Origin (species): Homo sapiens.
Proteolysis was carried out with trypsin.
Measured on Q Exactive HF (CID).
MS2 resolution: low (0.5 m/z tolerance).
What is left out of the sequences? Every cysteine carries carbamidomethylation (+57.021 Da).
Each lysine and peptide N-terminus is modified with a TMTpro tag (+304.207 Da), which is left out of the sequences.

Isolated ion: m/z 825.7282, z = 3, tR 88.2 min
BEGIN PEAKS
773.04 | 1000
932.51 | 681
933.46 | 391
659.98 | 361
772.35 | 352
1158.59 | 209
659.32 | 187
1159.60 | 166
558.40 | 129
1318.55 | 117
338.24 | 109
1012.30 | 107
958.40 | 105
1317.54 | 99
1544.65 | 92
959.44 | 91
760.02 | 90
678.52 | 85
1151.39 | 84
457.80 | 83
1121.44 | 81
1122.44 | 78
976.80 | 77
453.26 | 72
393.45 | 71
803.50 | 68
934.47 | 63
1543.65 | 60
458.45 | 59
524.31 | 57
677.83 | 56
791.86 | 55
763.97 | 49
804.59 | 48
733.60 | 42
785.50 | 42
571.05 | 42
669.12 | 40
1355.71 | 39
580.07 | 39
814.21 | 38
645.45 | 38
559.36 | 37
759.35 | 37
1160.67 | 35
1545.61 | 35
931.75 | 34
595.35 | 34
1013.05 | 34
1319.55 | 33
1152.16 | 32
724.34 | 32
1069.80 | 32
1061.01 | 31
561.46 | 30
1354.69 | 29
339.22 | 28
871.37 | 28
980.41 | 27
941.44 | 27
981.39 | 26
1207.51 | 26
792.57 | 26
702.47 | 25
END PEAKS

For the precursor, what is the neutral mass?
That works out to 2474.163 Da: (m/z − 1.00728) × 3.

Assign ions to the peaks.
| m/z | ion |
|---|---|
| 338.24 | y2 |
| 453.26 | y3 |
| 524.31 | y4 |
| 558.40 | b3 |
| 559.36 | b3 13C |
| 595.35 | y5 |
| 645.45 | b4 |
| 659.32 | y11 2+ |
| 677.83 | b11 2+ |
| 702.47 | b5 |
| 724.34 | y6 |
| 759.35 | b12 2+ |
| 772.35 | y13 2+ |
| 785.50 | b6-H2O |
| 803.50 | b6 |
| 871.37 | y7 |
| 932.51 | b7 |
| 933.46 | b7 13C |
| 958.40 | y8 |
| 1012.30 | b17 2+ |
| 1121.44 | y9 |
| 1151.39 | b19 2+ |
| 1158.59 | b9 |
| 1159.60 | b9 13C |
| 1317.54 | y11 |
| 1354.69 | b11 |
| 1543.65 | y13 |

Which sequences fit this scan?
GPVSGTEPEPVYSM[+15.9949]EAADYR
Confidence: very high, 99%

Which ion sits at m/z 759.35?
m/z 759.35 is assigned as b12 2+, that is, the first 12 residues (GPVSGTEPEPVY), charge 2+.

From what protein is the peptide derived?
Src substrate cortactin (CTTN, Q14247), residues 435 to 454.